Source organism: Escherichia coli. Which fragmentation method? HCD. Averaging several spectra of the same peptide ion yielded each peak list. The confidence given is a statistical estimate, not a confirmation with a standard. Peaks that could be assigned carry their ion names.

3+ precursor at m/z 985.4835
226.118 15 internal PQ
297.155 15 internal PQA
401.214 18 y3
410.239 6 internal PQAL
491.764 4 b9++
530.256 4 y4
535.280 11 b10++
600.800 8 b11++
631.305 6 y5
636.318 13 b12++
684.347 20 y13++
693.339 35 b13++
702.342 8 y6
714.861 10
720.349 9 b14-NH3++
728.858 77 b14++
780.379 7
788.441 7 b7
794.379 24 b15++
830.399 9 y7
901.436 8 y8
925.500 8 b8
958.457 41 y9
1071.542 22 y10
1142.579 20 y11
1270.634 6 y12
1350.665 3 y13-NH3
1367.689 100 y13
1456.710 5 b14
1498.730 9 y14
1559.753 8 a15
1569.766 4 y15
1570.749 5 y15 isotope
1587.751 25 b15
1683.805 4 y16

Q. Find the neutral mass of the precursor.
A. Applying (m/z − 1.00728) × 3 yields 2953.429 Da.

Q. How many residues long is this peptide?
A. A total of 28 residues.

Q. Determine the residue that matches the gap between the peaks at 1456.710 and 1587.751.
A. Between the peaks lies a gap of 131.041, matching methionine (M), for which the residue mass is 131.040.

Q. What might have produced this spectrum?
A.
#1 RLLGSFNHGSMANAMPQALGAQATEPER: very high